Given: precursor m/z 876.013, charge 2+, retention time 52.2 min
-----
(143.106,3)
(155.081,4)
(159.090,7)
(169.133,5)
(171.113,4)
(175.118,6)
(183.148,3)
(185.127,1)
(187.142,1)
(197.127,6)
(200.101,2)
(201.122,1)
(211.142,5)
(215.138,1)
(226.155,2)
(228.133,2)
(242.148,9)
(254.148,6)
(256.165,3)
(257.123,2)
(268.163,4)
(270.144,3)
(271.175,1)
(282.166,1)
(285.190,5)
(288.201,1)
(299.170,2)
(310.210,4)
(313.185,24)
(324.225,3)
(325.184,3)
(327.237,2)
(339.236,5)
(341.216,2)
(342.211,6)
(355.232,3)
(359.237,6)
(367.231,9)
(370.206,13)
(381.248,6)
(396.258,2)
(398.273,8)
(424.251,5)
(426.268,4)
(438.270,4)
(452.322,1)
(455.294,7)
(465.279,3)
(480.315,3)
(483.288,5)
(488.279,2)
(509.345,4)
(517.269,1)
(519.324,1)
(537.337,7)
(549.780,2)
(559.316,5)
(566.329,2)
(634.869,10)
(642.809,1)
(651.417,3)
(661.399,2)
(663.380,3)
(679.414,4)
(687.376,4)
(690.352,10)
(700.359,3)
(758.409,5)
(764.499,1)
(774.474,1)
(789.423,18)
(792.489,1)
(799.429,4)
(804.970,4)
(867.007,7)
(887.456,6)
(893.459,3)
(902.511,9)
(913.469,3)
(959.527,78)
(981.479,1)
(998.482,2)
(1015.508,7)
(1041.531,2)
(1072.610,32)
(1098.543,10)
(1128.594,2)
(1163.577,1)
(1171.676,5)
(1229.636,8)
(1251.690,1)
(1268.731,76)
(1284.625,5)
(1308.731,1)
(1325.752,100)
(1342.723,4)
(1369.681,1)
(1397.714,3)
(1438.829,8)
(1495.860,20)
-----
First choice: no reliable match

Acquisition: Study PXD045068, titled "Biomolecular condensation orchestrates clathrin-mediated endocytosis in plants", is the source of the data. Material from Arabidopsis thaliana was analysed. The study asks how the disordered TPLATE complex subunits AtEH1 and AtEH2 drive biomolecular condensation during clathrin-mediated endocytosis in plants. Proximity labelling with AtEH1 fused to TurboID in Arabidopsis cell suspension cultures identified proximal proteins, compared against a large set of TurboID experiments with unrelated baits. Experimental condition: strain: PSB-D; material: cell suspension culture. Digested with trypsin. What were the spectra measured on? Q Exactive.